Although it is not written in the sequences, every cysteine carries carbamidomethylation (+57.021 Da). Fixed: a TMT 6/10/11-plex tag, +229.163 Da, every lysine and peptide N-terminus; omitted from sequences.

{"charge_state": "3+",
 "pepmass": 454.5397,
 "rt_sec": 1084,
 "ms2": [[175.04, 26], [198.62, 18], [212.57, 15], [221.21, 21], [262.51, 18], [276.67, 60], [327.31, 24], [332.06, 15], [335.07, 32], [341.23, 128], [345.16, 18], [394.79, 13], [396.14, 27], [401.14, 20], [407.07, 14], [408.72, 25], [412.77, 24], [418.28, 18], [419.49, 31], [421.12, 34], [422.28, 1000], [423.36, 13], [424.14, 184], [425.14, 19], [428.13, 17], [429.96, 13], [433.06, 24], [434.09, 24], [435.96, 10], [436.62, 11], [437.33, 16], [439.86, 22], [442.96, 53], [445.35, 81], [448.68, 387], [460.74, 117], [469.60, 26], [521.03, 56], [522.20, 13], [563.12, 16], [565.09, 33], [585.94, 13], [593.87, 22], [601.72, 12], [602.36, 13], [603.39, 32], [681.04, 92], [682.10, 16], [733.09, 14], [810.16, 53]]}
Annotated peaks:
  175.04 y1 +R
  335.07 y2 +C
  521.03 y3 +W
  681.04 y4 +C
  810.16 y5 +E
  469.60 y6^2 +Q
  424.14 b2 +GH
  276.67 b3^2 +Q
  421.12 b5^2 +EC
  460.74 y6-H2O^2
  396.14 a2
  341.23 b4^2 or y4^2
  448.68 parent-H2O^3
  425.14 b2 isotope
  522.20 y3 isotope
  682.10 y4 isotope
Best candidate: GHQECWCR
Confidence: 0.99
PTMs: only the fixed ones; Molecular formula: C53[13C]4H85N18[15N]O16S2; Monoisotopic mass: 1360.5968 Da; Precursor error: +0.4 ppm; Cleavages seen: 6 of 7; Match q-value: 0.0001; Protein: Geranylgeranyl transferase type-2 subunit alpha (Rabggta, Q9JHK4); Protein positions: 336-343; Precursor neutral mass: 1360.597 Da; Stretches of unproven order: G1-H2

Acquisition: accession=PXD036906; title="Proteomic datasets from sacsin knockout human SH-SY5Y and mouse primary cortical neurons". Taxon: Mus musculus. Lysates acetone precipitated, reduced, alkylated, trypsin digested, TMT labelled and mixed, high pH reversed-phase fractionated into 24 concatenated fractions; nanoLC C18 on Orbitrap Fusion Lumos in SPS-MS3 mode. The digest was prepared with trypsin. Acquired with CID fragmentation. Fragment m/z values are accurate only to about 0.5.